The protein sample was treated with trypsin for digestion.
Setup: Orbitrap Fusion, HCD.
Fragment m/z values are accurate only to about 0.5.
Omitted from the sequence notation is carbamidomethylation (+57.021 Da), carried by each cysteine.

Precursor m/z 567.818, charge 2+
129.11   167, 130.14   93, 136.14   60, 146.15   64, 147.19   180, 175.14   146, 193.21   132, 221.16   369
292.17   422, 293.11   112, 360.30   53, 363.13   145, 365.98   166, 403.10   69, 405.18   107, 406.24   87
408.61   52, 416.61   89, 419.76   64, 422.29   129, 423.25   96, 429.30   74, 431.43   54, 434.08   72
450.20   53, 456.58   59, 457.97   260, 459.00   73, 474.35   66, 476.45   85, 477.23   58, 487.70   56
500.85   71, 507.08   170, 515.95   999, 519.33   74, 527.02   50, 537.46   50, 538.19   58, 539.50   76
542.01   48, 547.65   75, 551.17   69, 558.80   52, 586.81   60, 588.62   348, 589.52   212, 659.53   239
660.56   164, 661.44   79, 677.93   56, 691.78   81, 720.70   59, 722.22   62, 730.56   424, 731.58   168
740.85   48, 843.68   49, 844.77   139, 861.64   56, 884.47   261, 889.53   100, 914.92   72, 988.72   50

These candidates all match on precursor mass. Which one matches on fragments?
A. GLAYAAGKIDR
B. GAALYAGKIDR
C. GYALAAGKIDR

Chosen: C (GYALAAGKIDR). b and y ion matches: 11 for A, 9 for B and 17 for C.

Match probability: 0.99
Annotation:
ion	m/z
Y immonium	136.14
y1	175.14
a2	193.21
b2	221.16
b3	292.17
y7²⁺	365.98
y3	403.10
b4	405.18
y8²⁺	422.29
y9²⁺	457.97
b5	476.45
a6	519.33
y10²⁺	539.50
y5	588.62
y6	659.53
y7	730.56
y7 13C	731.58
y8	843.68